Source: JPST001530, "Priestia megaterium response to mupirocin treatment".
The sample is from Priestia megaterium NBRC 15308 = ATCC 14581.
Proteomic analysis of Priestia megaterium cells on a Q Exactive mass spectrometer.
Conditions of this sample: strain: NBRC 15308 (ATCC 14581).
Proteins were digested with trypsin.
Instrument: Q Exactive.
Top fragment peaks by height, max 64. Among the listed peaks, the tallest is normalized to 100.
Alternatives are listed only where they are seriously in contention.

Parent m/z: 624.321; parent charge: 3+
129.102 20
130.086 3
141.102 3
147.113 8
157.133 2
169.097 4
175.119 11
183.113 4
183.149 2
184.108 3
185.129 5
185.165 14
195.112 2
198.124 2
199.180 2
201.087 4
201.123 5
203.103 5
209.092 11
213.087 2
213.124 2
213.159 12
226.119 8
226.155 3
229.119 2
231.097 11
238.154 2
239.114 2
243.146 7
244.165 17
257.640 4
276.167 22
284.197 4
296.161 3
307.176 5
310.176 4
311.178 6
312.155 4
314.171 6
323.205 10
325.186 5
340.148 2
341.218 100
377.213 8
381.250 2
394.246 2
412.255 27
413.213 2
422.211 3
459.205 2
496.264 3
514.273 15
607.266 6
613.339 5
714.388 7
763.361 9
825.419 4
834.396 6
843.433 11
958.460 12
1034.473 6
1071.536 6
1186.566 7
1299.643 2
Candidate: NKVTELDLDETVHTTR
Confidence: 99%
Modified residues: none
Chemical formula: C78H131N23O30
Bond coverage: 12 of 15
From protein: Thioredoxin-like [2Fe-2S] ferredoxin family protein (BG04_5076, A0A0B6AGW7)
Protein positions: 35-50
Protein's organism: Priestia megaterium
Precursor neutral mass: 1869.941 Da
Residues the ladder does not order: N1-K2, V3-E5
Fragment annotation:
129.102 20 n/a
130.086 3 n/a
141.102 3 n/a
147.113 8 n/a
157.133 2 n/a
169.097 4 n/a
175.119 11 y1
183.113 4 n/a
183.149 2 n/a
184.108 3 n/a
185.129 5 n/a
185.165 14 n/a
195.112 2 n/a
198.124 2 n/a
199.180 2 n/a
201.087 4 n/a
201.123 5 n/a
203.103 5 n/a
209.092 11 n/a
213.087 2 n/a
213.124 2 n/a
213.159 12 n/a
226.119 8 b2-NH3
226.155 3 n/a
229.119 2 n/a
231.097 11 n/a
238.154 2 n/a
239.114 2 n/a
243.146 7 b2
244.165 17 n/a
257.640 4 y4++
276.167 22 y2
284.197 4 n/a
296.161 3 n/a
307.176 5 y5++
310.176 4 n/a
311.178 6 n/a
312.155 4 n/a
314.171 6 n/a
323.205 10 n/a
325.186 5 b3-NH3
340.148 2 n/a
341.218 100 n/a
377.213 8 y3
381.250 2 n/a
394.246 2 n/a
412.255 27 n/a
413.213 2 y7-H2O++
422.211 3 n/a
459.205 2 internal-TELD
496.264 3 y4-H2O
514.273 15 y4
607.266 6 n/a
613.339 5 y5
714.388 7 y6
763.361 9 n/a
825.419 4 y7-H2O
834.396 6 n/a
843.433 11 y7
958.460 12 y8
1034.473 6 n/a
1071.536 6 y9
1186.566 7 y10
1299.643 2 y11